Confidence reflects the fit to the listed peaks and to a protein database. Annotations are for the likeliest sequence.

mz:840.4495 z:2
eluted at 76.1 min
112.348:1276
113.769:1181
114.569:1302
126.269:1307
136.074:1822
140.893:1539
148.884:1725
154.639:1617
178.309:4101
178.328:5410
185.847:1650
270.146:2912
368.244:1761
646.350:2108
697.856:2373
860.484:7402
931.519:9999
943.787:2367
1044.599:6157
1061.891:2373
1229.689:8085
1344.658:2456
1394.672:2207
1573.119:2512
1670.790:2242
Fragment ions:
mz,ion
931.519,y9
1229.689,y12
860.484,y8
1044.599,y10
270.146,b3-H2O
646.350,y6
136.074,imm Y
Candidates: {"VSTYGQLATLLSSSPR": 0.90}
Mods: none; Calculated monoisotopic mass: 1678.8890 Da; Share of listed intensity explained: 49%; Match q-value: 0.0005; Protein match: Methylated-DNA--protein-cysteine methyltransferase (FGENESH: predicted gene_8.21, A0A0K3CIK5); Species: Rhodotorula toruloides; Residues the ladder does not order: V1-Y4, G5-Q6, T9-L10, L11-R16

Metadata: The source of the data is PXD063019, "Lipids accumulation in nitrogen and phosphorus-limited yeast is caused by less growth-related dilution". The study covers Yarrowia lipolytica and Rhodotorula toruloides. Experimental condition: strain: IFO0880; material: cells; method: label-free data-dependent acquisition, Orbitrap Fusion Lumos. Protease: trypsin. Frag. method: HCD.